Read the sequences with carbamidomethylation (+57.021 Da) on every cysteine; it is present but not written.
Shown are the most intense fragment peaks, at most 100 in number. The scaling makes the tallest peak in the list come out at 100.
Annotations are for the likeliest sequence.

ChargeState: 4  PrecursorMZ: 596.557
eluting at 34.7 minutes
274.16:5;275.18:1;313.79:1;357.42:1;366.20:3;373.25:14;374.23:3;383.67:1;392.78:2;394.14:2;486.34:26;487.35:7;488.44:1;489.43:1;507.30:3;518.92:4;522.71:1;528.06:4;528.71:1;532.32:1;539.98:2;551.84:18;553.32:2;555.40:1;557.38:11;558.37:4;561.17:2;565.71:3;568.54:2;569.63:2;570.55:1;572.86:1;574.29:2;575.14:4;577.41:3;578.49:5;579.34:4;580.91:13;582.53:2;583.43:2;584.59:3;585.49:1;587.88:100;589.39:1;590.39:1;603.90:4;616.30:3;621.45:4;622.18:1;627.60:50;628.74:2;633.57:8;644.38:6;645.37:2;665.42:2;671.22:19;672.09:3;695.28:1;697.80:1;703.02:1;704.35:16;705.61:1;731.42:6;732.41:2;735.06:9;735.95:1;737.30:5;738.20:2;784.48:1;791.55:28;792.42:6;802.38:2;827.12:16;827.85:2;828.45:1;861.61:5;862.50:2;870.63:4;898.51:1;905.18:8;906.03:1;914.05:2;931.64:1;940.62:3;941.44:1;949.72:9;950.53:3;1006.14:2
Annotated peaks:
- y2 +VR, 274.16
- y3 +V, 373.25
- y4 +L, 486.34
- y5 +A, 557.38
- y6 +S, 644.38
- y7 +S, 731.42
- y7²⁺, 366.20
- y8 +A, 802.38
- b12²⁺, 735.06
- b13²⁺ +L, 791.55
- b14²⁺ +A, 827.12
- b14³⁺, 551.84
- b15³⁺ +S, 580.91
- b16²⁺ +S, 914.05
- b17²⁺ +A, 949.72
- b17³⁺, 633.57
- b18²⁺ +L, 1006.14
- b18³⁺, 671.22
- y12-H2O²⁺, 587.88
- y3 13C, 374.23
- y4 13C, 487.35
- y5 13C, 558.37
- y6 13C, 645.37
- y7 13C, 732.41
Match: HHNYLQNHFYGGLASSALVVR
Conf.: very strong
Other candidates: none
Formula: C108H159N33O29 | Backbone bonds with an ion: 8 of 20 | Measured neutral mass: 2382.199 Da

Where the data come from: The sample: run type: standard; material: synthetic tryptic peptide pool. Tandem mass spectra were obtained on Orbitrap Fusion ETD by means of CID fragmentation. Fragments were measured at unit resolution, so match them within 0.5 m/z. Source: synthetic peptides.